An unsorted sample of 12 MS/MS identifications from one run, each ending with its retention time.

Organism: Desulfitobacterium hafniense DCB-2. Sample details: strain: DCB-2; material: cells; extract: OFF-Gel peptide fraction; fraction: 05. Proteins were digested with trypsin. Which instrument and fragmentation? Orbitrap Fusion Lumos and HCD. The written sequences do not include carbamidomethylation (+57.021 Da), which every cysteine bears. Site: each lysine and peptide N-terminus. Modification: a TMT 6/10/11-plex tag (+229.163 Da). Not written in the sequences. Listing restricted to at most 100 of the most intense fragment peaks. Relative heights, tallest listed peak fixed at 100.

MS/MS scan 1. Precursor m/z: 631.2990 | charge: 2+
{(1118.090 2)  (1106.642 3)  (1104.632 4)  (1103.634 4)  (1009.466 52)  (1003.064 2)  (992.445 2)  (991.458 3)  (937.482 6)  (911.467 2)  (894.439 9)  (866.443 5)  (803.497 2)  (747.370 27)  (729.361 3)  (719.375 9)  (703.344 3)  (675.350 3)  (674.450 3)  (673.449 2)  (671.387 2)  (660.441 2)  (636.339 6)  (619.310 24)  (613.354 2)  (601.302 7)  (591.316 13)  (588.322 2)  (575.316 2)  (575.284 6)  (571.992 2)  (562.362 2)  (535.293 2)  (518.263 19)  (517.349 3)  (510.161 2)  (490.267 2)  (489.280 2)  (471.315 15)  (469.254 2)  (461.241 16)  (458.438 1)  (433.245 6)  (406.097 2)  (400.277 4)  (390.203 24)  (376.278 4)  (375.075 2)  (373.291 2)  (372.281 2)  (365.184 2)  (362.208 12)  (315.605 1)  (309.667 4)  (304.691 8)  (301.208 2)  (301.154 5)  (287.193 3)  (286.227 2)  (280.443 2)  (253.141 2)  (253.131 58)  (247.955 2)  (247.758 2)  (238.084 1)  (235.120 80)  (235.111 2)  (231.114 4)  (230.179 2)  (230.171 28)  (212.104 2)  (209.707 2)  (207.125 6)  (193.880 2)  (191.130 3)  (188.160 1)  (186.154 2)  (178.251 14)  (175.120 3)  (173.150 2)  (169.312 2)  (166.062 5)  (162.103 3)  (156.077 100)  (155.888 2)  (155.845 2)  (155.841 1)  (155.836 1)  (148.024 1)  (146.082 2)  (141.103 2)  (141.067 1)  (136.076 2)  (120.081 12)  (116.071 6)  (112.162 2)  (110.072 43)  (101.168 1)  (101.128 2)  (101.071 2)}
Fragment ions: 101.071 (immonium Q) | 110.072 (immonium H) | 120.081 (immonium F) | 156.077 (y1) | 230.171 (tag ion) | 235.120 (y2-H2O) | 253.131 (y2) | 362.208 (a1) | 390.203 (b1) | 433.245 (a2) | 461.241 (b2) | 490.267 (a3) | 518.263 (b3) | 591.316 (a4) | 601.302 (b4-H2O) | 619.310 (b4) | 719.375 (a5) | 729.361 (b5-H2O) | 747.370 (b5) | 866.443 (a6) | 894.439 (b6) | 991.458 (b7-H2O) | 992.445 (b7-NH3) | 1009.466 (b7)
Hits:
  CAGTQFDPH | 0.99
RT (min): 58.8

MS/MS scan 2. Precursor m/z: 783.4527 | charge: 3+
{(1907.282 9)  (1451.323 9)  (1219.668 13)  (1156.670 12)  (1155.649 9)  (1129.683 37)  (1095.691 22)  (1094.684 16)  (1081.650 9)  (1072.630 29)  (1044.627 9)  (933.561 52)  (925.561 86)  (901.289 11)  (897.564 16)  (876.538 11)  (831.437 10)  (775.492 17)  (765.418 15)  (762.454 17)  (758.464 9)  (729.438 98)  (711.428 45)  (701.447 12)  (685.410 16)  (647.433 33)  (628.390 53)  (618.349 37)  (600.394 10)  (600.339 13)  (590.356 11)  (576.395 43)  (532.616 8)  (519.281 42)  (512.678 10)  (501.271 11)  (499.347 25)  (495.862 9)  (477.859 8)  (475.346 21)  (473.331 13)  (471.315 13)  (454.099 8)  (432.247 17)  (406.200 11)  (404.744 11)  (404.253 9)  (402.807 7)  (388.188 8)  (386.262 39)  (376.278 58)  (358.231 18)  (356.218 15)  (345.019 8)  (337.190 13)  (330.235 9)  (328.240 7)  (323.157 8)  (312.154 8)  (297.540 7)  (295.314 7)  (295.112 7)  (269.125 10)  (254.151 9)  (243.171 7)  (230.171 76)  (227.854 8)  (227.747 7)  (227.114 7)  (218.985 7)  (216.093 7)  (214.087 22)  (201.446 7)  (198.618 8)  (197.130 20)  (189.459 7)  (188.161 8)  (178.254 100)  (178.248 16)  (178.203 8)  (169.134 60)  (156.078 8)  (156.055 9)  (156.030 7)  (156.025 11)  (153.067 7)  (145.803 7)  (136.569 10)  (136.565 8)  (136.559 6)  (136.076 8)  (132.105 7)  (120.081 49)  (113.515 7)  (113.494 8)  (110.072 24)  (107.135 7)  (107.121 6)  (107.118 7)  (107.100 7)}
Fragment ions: 120.081 (immonium F) | 230.171 (tag ion) | 254.151 (int(PVG)) | 376.278 (y1) | 386.262 (b2) | 475.346 (y2) | 499.347 (b3) | 576.395 (y3) | 600.394 (a4) | 628.390 (b4) | 647.433 (y4) | 701.447 (a5) | 711.428 (b5-H2O) | 729.438 (b5) | 758.464 (y5-NH3) | 775.492 (y5) | 876.538 (y6) | 897.564 (a7) | 925.561 (b7) | 933.561 (y7) | 1072.630 (b8) | 1129.683 (y9) | 1219.668 (b9)
Hits:
  GVIETPVFM(ox)PVGTQATVK | 0.99
RT (min): 99.9

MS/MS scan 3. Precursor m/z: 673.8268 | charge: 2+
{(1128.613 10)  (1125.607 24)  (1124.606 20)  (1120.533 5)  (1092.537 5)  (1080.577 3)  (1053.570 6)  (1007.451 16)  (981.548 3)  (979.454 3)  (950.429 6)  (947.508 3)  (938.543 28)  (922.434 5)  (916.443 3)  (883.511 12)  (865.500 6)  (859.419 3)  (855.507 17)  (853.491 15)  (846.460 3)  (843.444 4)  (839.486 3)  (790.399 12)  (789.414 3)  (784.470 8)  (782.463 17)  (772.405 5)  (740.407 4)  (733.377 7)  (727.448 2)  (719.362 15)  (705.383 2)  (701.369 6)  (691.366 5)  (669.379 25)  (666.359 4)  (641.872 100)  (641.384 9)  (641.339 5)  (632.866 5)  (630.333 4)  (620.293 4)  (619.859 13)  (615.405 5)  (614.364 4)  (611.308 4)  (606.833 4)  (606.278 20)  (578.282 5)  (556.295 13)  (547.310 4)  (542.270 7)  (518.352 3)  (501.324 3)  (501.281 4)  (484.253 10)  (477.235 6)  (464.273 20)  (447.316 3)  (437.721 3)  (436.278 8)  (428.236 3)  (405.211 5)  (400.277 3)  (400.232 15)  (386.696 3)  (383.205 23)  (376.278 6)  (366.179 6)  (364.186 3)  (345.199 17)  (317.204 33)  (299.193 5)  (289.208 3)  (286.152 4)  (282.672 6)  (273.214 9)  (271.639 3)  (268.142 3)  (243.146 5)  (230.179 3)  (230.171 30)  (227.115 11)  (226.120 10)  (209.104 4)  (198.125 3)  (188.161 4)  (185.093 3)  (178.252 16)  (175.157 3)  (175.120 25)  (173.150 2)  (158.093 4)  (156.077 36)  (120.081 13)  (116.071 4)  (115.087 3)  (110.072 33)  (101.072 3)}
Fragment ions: 110.072 (immonium H) | 156.077 (y1) | 209.104 (y2-H2O) | 227.115 (y2) | 230.171 (tag ion) | 289.208 (a1) | 317.204 (b1) | 477.235 (b2) | 578.282 (a3) | 606.278 (b3) | 691.366 (a4) | 719.362 (b4) | 790.399 (b5) | 922.434 (a6) | 950.429 (b6) | 979.454 (a7) | 1007.451 (b7) | 1092.537 (a8) | 1120.533 (b8)
Hits:
  SCELACGLAH | 0.99
RT (min): 69.2

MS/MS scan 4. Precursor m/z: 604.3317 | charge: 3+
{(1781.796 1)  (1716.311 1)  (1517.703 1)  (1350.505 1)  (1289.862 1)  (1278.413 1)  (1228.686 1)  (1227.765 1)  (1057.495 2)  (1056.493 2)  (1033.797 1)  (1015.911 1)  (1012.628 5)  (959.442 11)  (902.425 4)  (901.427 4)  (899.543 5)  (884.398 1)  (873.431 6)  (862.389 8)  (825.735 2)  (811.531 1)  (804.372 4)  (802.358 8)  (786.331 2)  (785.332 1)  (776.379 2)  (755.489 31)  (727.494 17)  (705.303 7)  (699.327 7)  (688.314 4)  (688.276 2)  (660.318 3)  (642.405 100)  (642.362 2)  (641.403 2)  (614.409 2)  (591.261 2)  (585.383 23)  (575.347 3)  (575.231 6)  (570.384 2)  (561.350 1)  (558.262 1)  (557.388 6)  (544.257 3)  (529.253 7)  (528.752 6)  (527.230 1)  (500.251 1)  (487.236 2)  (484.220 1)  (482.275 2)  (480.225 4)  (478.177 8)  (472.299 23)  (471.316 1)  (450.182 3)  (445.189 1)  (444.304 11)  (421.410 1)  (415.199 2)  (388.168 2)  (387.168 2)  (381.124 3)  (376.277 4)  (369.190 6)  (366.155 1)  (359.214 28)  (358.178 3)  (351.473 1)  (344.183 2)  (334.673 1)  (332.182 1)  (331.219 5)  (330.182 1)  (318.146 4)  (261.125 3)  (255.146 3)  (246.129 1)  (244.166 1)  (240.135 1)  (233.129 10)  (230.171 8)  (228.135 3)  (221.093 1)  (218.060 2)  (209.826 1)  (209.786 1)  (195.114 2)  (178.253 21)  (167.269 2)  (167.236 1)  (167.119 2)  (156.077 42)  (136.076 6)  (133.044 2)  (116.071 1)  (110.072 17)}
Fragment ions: 110.072 (immonium H) | 133.044 (immonium C(cam)) | 136.076 (immonium Y) | 156.077 (y1) | 167.119 (int(PP-CO)) | 195.114 (int(PP)) | 218.060 (int(GC)) | 221.093 (int(YG)) | 228.135 (int(IN)) | 230.171 (tag ion) | 233.129 (y4-NH3++) | 255.146 (y2) | 261.125 (int(PY)) | 318.146 (int(PYG)) | 331.219 (a1) | 358.178 (int(PPY)) | 359.214 (b1) | 369.190 (y3) | 381.124 (int(YGC)) | 388.168 (int(CIN)) | 415.199 (int(PPYG)) | 444.304 (a2) | 445.189 (int(GCIN)) | 472.299 (b2) | 478.177 (int(PYGC)) | 480.225 (y8++) | 482.275 (y4) | 487.236 (int(CINV)) | 528.752 (y9++) | 529.253 (y9++ 13C) | 557.388 (a3) | 575.231 (int(PPYGC)) | 585.383 (b3) | 591.261 (int(PYGCI)) | 614.409 (a4) | 642.405 (b4) | 688.314 (int(PPYGCI)) | 699.327 (y6) | 705.303 (int(PYGCIN)) | 727.494 (a5) | 755.489 (b5) | 862.389 (y7) | 959.442 (y8) | 1056.493 (y9) | 1057.495 (y9 13C)
Hits:
  EILGLPPYGCINVH | 0.99
RT (min): 106.7

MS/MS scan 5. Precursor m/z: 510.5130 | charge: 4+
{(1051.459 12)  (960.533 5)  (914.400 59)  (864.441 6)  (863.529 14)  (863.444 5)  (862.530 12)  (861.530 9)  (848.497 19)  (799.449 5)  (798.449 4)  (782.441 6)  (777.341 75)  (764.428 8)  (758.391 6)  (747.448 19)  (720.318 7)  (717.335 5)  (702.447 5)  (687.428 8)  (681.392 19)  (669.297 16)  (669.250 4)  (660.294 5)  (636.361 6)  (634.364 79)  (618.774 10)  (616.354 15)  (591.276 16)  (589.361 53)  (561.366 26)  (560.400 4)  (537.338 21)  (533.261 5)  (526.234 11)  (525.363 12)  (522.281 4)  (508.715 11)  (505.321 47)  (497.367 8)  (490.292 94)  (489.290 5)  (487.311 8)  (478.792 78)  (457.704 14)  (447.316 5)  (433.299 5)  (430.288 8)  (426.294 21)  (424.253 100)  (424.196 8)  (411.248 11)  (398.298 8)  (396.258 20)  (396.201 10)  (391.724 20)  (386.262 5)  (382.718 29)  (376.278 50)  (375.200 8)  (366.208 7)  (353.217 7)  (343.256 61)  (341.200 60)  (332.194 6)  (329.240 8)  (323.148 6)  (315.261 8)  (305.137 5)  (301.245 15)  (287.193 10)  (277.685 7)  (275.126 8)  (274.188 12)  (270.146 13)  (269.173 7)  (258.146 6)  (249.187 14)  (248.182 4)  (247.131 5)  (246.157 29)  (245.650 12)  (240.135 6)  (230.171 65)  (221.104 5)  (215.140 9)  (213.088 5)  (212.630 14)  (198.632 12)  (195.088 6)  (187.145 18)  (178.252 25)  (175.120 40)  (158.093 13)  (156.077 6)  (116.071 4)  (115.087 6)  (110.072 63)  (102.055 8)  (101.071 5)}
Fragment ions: 101.071 (immonium Q) | 102.055 (immonium E) | 110.072 (immonium H) | 158.093 (y1-NH3) | 175.120 (y1) | 230.171 (tag ion) | 246.157 (y2) | 315.261 (a1) | 323.148 (int(GQH)) | 343.256 (b1) | 375.200 (y3) | 424.196 (int(TGQH)) | 426.294 (b2-CH4SO) | 457.704 (y8++) | 490.292 (b2) | 525.363 (b3-CH4SO) | 526.234 (y9++) | 561.366 (a3) | 589.361 (b3) | 591.276 (y5) | 618.774 (y11++) | 660.294 (y12-H2O++) | 669.297 (y12++) | 702.447 (b4) | 720.318 (y6) | 777.341 (y7) | 914.400 (y8) | 1051.459 (y9)
Hits:
  LM(ox)VLTGQHHGESEEAR | 0.99
RT (min): 60.6

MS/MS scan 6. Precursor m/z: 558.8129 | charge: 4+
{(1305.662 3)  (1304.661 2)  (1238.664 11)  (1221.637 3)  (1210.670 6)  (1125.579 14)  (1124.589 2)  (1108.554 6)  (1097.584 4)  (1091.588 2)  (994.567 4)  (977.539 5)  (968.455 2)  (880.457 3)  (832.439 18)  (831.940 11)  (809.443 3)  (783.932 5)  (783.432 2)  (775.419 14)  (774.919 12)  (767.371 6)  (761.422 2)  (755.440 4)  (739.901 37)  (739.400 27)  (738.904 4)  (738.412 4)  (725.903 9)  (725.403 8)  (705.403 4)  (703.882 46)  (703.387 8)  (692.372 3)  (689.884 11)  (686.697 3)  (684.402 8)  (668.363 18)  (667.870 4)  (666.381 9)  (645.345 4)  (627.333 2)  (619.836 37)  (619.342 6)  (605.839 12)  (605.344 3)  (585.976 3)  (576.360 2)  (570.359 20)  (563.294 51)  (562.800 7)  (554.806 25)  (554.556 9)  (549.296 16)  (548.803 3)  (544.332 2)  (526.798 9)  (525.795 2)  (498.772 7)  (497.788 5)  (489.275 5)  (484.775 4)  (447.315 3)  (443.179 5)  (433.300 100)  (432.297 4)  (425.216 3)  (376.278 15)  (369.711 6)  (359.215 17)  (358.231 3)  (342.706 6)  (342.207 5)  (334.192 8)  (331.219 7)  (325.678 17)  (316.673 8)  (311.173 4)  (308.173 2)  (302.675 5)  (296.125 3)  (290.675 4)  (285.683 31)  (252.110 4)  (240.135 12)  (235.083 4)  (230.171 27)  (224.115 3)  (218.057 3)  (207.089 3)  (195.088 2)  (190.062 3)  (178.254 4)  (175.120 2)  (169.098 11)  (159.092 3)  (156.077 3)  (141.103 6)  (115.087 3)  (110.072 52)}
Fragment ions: 110.072 (immonium H) | 141.103 (int(PA-CO)) | 169.098 (int(PA)) | 195.088 (int(HG)) | 224.115 (int(NH-CO)) | 230.171 (tag ion) | 240.135 (int(PAA)) | 252.110 (int(NH)) | 285.683 (y3++) | 311.173 (int(PAAA)) | 331.219 (a1) | 334.192 (y4-NH3++) | 342.207 (b4++) | 342.706 (y4++) | 359.215 (b1) | 369.711 (y5-NH3++) | 376.278 (y1) | 425.216 (int(PAAAN)) | 433.300 (y2) | 443.179 (int(PSEE)) | 489.275 (y8-NH3++) | 497.788 (y8++) | 498.772 (b7++) | 554.556 (precursor-NH3++++) | 563.294 (b8++) | 570.359 (y3) | 619.836 (b9++) | 666.381 (b4-NH3) | 668.363 (b10++) | 684.402 (y4) | 703.882 (b11++) | 738.412 (y5-NH3) | 739.400 (b12++) | 739.901 (b12++ 13C) | 755.440 (y5) | 774.919 (b13++) | 775.419 (y13++) | 809.443 (y6-NH3) | 831.940 (b14++) | 832.439 (b14++ 13C) | 977.539 (y8-NH3) | 994.567 (y8) | 1097.584 (a8) | 1108.554 (b8-NH3) | 1125.579 (b8) | 1210.670 (a9) | 1221.637 (b9-NH3) | 1238.664 (b9)
Hits:
  Q(deam)PARPSEEIPAAANHGK | 0.98
RT (min): 58.5

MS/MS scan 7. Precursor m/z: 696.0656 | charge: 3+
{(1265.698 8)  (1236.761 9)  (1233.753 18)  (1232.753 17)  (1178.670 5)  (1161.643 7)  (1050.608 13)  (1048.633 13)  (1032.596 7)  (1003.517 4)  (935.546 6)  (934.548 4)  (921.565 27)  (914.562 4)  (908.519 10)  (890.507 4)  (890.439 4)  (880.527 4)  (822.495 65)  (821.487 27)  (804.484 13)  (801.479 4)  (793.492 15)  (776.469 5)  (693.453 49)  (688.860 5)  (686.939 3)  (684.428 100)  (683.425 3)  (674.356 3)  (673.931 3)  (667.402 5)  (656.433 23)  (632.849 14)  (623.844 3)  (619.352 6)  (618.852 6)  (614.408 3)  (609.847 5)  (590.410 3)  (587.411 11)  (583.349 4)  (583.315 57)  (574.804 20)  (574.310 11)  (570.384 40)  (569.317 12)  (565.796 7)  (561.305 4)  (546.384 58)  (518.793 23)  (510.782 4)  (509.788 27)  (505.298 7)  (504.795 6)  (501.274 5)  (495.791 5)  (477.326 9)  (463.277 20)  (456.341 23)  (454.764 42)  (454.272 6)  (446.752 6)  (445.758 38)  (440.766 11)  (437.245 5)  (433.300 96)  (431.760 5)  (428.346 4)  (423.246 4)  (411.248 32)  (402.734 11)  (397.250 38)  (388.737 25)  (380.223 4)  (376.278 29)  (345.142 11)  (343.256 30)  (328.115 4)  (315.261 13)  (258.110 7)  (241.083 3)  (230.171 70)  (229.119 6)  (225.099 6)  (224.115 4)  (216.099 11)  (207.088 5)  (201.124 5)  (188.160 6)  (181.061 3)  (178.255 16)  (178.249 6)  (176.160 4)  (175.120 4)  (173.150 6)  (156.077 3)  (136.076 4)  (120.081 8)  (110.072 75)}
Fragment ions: 110.072 (immonium H) | 120.081 (immonium F) | 201.124 (int(EV-CO)) | 207.088 (int(HS-H2O)) | 216.099 (int(SQ)) | 225.099 (int(HS)) | 229.119 (int(EV)) | 230.171 (tag ion) | 258.110 (int(QE)) | 315.261 (a1) | 343.256 (b1) | 345.142 (int(SQE)) | 376.278 (y1) | 402.734 (b5-NH3++) | 411.248 (b5++) | 428.346 (a2) | 433.300 (y2) | 445.758 (b6-H2O++) | 454.764 (b6++) | 456.341 (b2) | 509.788 (b7-H2O++) | 518.793 (b7++) | 546.384 (y3) | 570.384 (b3) | 574.310 (b8-H2O++) | 574.804 (b8-NH3++) | 583.315 (b8++) | 623.844 (b9-H2O++) | 632.849 (b9++) | 656.433 (a4) | 667.402 (b4-NH3) | 684.428 (b4) | 688.860 (b10-NH3++) | 693.453 (y4) | 793.492 (a5) | 804.484 (y5-H2O) | 821.487 (b5) | 822.495 (y5) | 880.527 (a6) | 890.507 (b6-H2O) | 908.519 (b6) | 921.565 (y6) | 1032.596 (y7-H2O) | 1050.608 (y7) | 1161.643 (y8-NH3) | 1178.670 (y8) | 1265.698 (y9)
Hits:
  LLNNHSQEVEFLGK | 0.99
RT (min): 89.2

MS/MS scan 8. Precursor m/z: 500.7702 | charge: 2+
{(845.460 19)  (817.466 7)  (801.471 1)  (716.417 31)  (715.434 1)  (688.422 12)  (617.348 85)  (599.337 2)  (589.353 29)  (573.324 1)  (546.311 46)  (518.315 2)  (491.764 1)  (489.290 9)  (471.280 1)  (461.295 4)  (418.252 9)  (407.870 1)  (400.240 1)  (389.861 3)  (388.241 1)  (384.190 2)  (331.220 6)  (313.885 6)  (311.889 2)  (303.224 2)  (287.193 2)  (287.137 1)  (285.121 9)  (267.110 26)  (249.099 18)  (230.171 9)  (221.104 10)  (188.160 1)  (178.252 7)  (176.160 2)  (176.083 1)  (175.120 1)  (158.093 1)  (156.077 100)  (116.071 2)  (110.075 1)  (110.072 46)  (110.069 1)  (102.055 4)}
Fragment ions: 102.055 (immonium E) | 110.072 (immonium H) | 156.077 (y1) | 230.171 (tag ion) | 267.110 (y2-H2O) | 285.121 (y2) | 287.137 (int(SAGA)) | 303.224 (a1) | 331.220 (b1) | 384.190 (y3) | 400.240 (b2-H2O) | 418.252 (b2) | 461.295 (a3) | 471.280 (b3-H2O) | 489.290 (b3) | 491.764 (precursor-H2O++) | 518.315 (a4) | 546.311 (b4) | 589.353 (a5) | 599.337 (b5-H2O) | 617.348 (b5) | 688.422 (a6) | 716.417 (b6) | 817.466 (a7) | 845.460 (b7)
Hits:
  TSAGAVEH | 0.99
RT (min): 42.1

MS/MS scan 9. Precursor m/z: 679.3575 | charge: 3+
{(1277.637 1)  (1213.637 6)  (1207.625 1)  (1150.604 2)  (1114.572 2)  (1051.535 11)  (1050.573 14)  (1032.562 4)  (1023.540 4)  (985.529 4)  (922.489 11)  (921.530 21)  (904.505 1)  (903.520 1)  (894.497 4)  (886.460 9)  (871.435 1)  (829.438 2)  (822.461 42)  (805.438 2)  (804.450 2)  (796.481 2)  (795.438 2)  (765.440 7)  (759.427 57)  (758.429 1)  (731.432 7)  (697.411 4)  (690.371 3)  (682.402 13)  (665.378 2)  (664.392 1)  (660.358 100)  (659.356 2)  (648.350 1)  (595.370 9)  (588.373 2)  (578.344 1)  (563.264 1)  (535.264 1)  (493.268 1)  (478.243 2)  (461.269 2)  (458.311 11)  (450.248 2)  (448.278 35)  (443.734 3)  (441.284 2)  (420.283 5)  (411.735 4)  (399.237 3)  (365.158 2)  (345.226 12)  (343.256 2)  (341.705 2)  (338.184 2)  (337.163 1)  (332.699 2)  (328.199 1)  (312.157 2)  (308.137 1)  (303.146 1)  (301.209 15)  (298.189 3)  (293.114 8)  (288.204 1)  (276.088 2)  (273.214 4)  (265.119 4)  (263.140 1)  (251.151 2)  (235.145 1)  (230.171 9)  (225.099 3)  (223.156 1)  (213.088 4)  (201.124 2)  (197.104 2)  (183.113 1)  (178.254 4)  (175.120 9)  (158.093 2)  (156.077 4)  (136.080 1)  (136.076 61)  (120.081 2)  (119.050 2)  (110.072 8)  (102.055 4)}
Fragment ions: 102.055 (immonium E) | 110.072 (immonium H) | 120.081 (immonium F) | 136.076 (immonium Y) | 158.093 (y1-NH3) | 175.120 (y1) | 197.104 (int(SH-CO)) | 213.088 (int(PD)) | 223.156 (int(HL-CO)) | 225.099 (int(SH)) | 230.171 (tag ion) | 235.145 (int(VY-CO)) | 251.151 (int(HL)) | 263.140 (int(VY)) | 265.119 (int(YE-CO)) | 273.214 (a1) | 288.204 (y2) | 293.114 (int(YE)) | 298.189 (y5++) | 301.209 (b1) | 312.157 (int(PDV)) | 328.199 (y3-NH3) | 332.699 (y6-H2O++) | 338.184 (int(SHL)) | 341.705 (y6++) | 345.226 (y3) | 411.735 (y8-CH4SO++) | 420.283 (a2) | 441.284 (y4-NH3) | 443.734 (y8++) | 448.278 (b2) | 458.311 (y4) | 461.269 (y9-CH4SO++) | 493.268 (y9++) | 578.344 (y5-NH3) | 595.370 (y5) | 660.358 (b4) | 664.392 (y6-H2O) | 665.378 (y6-NH3) | 682.402 (y6) | 731.432 (a5) | 759.427 (b5) | 765.440 (y7-CH4SO) | 822.461 (y8-CH4SO) | 829.438 (y7) | 886.460 (y8) | 894.497 (a6) | 921.530 (y9-CH4SO) | 922.489 (b6) | 985.529 (y9) | 1023.540 (a7) | 1050.573 (y10-CH4SO) | 1051.535 (b7) | 1114.572 (y10) | 1150.604 (b8) | 1207.625 (b9) | 1213.637 (y11-CH4SO) | 1277.637 (y11)
Hits:
  AFPDVYEVGM(ox)SHLGLR | 0.99
RT (min): 95.1

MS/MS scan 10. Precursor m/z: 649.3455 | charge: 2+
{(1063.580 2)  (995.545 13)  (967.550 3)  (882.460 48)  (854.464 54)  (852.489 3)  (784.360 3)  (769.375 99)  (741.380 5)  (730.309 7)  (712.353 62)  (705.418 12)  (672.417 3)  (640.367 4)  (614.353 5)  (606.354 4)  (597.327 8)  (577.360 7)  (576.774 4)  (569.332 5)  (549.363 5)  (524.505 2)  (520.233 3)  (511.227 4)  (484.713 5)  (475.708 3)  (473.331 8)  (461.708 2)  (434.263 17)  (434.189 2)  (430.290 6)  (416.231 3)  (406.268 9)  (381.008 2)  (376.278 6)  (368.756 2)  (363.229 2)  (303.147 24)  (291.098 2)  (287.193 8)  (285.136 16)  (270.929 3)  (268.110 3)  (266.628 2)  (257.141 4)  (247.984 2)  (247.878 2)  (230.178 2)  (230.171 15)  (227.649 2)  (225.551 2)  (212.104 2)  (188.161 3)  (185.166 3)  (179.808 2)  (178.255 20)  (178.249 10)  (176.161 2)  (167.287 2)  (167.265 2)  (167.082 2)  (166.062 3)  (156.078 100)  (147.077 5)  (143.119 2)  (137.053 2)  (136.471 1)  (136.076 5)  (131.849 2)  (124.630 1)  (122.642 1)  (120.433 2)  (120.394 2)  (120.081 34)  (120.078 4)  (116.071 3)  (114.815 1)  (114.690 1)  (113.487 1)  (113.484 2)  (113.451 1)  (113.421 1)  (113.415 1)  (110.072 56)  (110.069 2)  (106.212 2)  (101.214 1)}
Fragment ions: 110.072 (immonium H) | 120.081 (immonium F) | 136.076 (immonium Y) | 156.078 (y1) | 230.171 (tag ion) | 285.136 (y2-H2O) | 287.193 (b1) | 303.147 (y2) | 406.268 (a2) | 416.231 (y3) | 434.263 (b2) | 569.332 (a3) | 597.327 (b3) | 712.353 (b4) | 741.380 (a5) | 769.375 (b5) | 854.464 (a6) | 882.460 (b6) | 967.550 (a7) | 995.545 (b7)
Hits:
  GFYDGIIFH | 0.99
RT (min): 102.8

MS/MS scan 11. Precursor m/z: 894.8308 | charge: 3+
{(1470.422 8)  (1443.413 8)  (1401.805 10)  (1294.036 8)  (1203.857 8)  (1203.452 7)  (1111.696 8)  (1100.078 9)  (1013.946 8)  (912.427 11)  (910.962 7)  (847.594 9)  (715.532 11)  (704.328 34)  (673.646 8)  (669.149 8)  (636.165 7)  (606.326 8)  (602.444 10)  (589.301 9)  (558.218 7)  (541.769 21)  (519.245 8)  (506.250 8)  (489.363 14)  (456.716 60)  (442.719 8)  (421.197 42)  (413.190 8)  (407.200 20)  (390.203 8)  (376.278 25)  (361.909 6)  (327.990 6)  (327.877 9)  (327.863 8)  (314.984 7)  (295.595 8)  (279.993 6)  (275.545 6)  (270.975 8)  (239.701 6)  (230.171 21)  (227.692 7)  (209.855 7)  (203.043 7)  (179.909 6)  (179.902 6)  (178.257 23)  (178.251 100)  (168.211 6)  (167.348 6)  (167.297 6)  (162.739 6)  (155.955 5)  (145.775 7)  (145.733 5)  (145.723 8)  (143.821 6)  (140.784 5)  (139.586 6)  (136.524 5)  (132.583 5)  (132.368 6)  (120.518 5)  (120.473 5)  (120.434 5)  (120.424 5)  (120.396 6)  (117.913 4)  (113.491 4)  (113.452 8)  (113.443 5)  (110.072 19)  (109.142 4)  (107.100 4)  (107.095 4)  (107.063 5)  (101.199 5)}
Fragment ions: 110.072 (immonium H) | 230.171 (tag ion) | 376.278 (y1) | 390.203 (b1) | 421.197 (b5++) | 456.716 (b6++) | 489.363 (y2) | 506.250 (b7++) | 541.769 (b8++) | 589.301 (b3) | 602.444 (y3) | 704.328 (b4) | 715.532 (y4) | 912.427 (b6) | 1111.696 (y8-NH3)
Hits:
  CQADHAVALASNSQGLDLILK | 0.99
RT (min): 99.4

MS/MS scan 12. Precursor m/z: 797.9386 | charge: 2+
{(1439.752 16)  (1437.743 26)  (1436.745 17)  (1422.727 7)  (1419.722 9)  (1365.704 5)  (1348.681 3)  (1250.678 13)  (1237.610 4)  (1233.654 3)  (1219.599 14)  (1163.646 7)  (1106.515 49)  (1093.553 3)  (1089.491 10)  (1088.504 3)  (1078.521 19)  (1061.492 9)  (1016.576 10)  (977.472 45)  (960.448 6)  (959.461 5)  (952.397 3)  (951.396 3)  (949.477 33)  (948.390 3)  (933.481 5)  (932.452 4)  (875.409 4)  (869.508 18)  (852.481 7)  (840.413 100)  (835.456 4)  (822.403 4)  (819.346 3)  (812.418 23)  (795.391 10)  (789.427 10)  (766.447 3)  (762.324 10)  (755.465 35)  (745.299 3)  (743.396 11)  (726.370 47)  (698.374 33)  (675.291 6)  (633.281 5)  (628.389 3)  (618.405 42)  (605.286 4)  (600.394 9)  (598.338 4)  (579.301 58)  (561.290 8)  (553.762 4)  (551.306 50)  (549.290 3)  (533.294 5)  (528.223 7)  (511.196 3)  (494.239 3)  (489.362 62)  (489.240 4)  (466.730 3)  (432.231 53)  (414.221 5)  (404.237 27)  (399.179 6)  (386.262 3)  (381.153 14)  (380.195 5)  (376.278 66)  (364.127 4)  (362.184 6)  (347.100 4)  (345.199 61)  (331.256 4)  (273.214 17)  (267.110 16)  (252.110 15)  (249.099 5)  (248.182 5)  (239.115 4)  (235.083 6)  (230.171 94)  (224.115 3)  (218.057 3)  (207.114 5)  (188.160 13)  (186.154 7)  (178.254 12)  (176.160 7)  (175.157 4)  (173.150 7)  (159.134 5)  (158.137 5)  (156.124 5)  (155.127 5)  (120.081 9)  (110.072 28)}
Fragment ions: 110.072 (immonium H) | 120.081 (immonium F) | 224.115 (int(NH-CO)) | 230.171 (tag ion) | 239.115 (int(HE-CO)) | 249.099 (int(HE-H2O)) | 252.110 (int(NH)) | 267.110 (int(HE)) | 345.199 (b1) | 362.184 (int(HEI-H2O)) | 376.278 (y1) | 380.195 (int(HEI)) | 381.153 (int(NHE)) | 399.179 (int(FNH)) | 404.237 (a2) | 414.221 (b2-H2O) | 432.231 (b2) | 489.240 (b6++) | 489.362 (y2) | 494.239 (int(NHEI)) | 528.223 (int(FNHE)) | 551.306 (a3) | 553.762 (b7++) | 561.290 (b3-H2O) | 579.301 (b3) | 600.394 (y3-H2O) | 618.405 (y3) | 698.374 (a4) | 726.370 (b4) | 755.465 (y4) | 789.427 (precursor-NH3++) | 812.418 (a5) | 822.403 (b5-H2O) | 840.413 (b5) | 852.481 (y5-NH3) | 869.508 (y5) | 949.477 (a6) | 959.461 (b6-H2O) | 960.448 (b6-NH3) | 977.472 (b6) | 1016.576 (y6) | 1078.521 (a7) | 1088.504 (b7-H2O) | 1089.491 (b7-NH3) | 1106.515 (b7) | 1163.646 (y7) | 1219.599 (b8) | 1233.654 (y8-NH3) | 1250.678 (y8)
Hits:
  DSFFNHEIK | 0.99
RT (min): 78.9